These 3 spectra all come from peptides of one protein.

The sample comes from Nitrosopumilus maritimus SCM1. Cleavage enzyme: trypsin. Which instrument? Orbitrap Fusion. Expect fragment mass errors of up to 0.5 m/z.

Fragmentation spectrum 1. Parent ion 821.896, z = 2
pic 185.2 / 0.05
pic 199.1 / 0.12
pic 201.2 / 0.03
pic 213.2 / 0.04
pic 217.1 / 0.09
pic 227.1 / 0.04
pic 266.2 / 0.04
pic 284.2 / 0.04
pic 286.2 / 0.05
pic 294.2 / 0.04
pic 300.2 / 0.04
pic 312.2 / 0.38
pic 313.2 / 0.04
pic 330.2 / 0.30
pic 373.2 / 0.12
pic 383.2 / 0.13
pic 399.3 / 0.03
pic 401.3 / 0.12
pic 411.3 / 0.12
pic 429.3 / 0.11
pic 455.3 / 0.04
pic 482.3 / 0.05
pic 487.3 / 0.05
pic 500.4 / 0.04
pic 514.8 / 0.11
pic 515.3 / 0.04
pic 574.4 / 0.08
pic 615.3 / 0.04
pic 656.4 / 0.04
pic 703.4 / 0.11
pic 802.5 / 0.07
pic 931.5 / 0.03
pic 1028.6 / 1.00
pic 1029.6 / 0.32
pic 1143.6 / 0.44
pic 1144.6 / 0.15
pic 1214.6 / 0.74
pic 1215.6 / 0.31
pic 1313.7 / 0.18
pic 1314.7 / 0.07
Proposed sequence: ESLVADPEVESNPEK - high, 99%
Fragment ions: 1028.6 y9 | 1214.6 y11 | 1143.6 y10 | 312.2 b3-H2O | 1029.6 y9 M+1 | 1215.6 y11 M+1 | 330.2 b3 | 1313.7 y12 | 1144.6 y10 M+1 | 411.3 b4-H2O | 199.1 b2-H2O | 401.3 a4 | 373.2 y3 | 514.8 y9++ | 429.3 b4 | 703.4 y6 | 217.1 b2 | 574.4 y5 | 802.5 y7 | 1314.7 y12 M+1 | 487.3 y4 | 482.3 b5-H2O | 500.4 b5 | 615.3 b6 | 931.5 y8

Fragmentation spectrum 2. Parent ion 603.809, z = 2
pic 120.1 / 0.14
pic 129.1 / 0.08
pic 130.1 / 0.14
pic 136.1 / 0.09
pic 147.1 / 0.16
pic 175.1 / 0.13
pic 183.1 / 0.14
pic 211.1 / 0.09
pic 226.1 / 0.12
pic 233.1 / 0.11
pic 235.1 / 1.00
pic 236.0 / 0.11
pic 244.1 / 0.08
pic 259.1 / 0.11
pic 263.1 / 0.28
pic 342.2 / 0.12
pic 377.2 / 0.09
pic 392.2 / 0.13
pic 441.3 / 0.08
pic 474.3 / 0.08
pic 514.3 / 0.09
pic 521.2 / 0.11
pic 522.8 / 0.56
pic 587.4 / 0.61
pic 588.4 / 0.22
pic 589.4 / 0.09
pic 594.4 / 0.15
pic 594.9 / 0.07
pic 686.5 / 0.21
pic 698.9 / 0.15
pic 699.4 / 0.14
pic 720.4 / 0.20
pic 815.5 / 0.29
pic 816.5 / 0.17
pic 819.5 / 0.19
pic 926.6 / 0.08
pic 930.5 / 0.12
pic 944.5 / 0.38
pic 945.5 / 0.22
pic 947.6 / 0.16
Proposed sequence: DFEEVPIMVK - high, 99%
Fragment ions: 235.1 a2 | 587.4 y5 | 944.5 y8 | 815.5 y7 | 263.1 b2 | 588.4 y5 M+1 | 945.5 y8 M+1 | 686.5 y6 | 816.5 y7 M+1 | 147.1 y1 | 120.1 Imm-F | 699.4 b6-H2O | 130.1 y1-NH3 | 392.2 b3 | 521.2 b4 | 377.2 y3 | 926.6 y8-H2O | 129.1 y1-H2O | 594.9 prec-H2O++

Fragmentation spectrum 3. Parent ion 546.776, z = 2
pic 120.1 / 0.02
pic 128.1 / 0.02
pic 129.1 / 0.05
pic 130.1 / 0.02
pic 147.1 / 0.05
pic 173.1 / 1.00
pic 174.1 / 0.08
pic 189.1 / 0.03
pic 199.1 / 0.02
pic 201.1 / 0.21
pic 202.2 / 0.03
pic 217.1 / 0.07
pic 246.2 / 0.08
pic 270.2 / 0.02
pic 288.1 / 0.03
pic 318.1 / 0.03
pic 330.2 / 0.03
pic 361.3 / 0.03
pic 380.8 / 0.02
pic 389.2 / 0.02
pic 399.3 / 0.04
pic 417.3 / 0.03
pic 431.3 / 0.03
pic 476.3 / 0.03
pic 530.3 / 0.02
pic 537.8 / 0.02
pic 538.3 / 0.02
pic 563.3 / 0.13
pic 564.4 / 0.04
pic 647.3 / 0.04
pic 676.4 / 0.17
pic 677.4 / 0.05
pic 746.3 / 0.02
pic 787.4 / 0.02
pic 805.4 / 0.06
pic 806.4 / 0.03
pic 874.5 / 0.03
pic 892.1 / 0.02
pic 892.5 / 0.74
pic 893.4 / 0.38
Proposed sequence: SISELSDDVK - high, 99%
Fragment ions: 173.1 a2 | 892.5 y8 | 893.4 y8 M+1 | 201.1 b2 | 676.4 y6 | 563.3 y5 | 246.2 y2 | 805.4 y7 | 677.4 y6 M+1 | 129.1 y1-H2O | 147.1 y1 | 564.4 y5 M+1 | 399.3 b4-H2O | 361.3 y3 | 417.3 b4 | 806.4 y7 M+1 | 874.5 y8-H2O | 288.1 b3 | 476.3 y4 | 530.3 b5 | 270.2 b3-H2O | 787.4 y7-H2O | 389.2 a4

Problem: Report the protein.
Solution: Aconitate hydratase (Nmar_1482, A9A4S4).

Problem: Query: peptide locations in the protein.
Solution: ESLVADPEVESNPEK (293-307), SISELSDDVK (335-344), DFEEVPIMVK (554-563).

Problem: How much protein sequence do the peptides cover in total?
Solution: 5% coverage, from 35 of 754 residues.